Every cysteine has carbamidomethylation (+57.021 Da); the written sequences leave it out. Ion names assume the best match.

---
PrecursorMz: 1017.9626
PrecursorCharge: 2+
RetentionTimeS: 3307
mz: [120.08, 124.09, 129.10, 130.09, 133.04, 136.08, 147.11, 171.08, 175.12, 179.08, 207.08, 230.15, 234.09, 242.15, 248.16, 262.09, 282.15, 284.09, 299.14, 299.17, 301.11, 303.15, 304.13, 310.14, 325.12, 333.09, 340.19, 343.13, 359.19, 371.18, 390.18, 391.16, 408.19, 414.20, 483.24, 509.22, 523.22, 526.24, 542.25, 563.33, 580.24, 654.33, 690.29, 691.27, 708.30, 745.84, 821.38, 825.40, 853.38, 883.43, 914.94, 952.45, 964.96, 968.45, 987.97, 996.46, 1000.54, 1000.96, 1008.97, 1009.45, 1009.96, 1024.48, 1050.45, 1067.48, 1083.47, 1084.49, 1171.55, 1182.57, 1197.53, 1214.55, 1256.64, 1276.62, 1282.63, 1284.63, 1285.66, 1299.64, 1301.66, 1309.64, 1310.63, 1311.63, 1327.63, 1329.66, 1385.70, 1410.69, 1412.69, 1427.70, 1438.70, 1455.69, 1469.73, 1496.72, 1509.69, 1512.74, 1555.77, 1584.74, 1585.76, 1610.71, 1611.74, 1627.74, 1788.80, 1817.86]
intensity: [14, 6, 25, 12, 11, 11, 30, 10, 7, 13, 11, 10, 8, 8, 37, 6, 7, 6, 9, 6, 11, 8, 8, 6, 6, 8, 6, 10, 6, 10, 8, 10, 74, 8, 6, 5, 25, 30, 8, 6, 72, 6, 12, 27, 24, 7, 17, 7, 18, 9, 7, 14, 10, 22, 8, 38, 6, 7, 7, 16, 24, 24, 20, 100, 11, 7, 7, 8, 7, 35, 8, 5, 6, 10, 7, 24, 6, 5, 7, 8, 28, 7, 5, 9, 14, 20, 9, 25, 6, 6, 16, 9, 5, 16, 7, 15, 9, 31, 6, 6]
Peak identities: 120.08 immonium F; 129.10 y1-H2O; 130.09 y1-NH3; 133.04 immonium C(cam); 136.08 immonium Y; 147.11 y1; 179.08 a1; 207.08 b1; 230.15 y2-H2O; 234.09 int CT-CO; 242.15 int LQ; 248.16 y2; 262.09 int CT; 299.17 int LQG; 301.11 int QGD; 333.09 int GDC; 390.18 y3-H2O; 391.16 y3-NH3; 408.19 y3; 414.20 int LQGD; 509.22 b3-NH3; 523.22 y4; 526.24 b3; 542.25 y9++; 580.24 y5; 690.29 y6-H2O; 691.27 y6-NH3; 708.30 y6; 821.38 y7; 853.38 b6; 952.45 b7; 968.45 y8; 1008.97 precursor-H2O++; 1009.45 precursor-NH3++; 1009.96 precursor-NH3++ M+1; 1050.45 b8-NH3; 1067.48 b8; 1083.47 y9; 1214.55 b9; 1299.64 a10; 1327.63 b10; 1427.70 a11; 1455.69 b11; 1509.69 y13; 1610.71 b13-NH3; 1627.74 b13
Peptide matches:
#1 (+43.01)-YYRPTEVDFLQGDCTK | confident, 99%
Elemental formula: C89H131N23O30S | Theoretical neutral mass: 2033.9153 Da | Intensity explained: 68% | Bond coverage: 12 of 15 | Protein match: GDP-mannose 4,6 dehydratase (GMDS, O60547) | Taxon: Homo sapiens | Neutral mass: 2033.911 Da | Order not shown by the fragments: Y2-R3, P4-E6

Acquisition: organism=Homo sapiens. Sample conditions: clinical group: histologically normal; time: adult; material: monocytes; extract: basic reversed-phase peptide fractionation; method: basic reversed-phase fractionation, LTQ Orbitrap Elite; fraction: 08. Digestion: trypsin. Fragmentation used: HCD.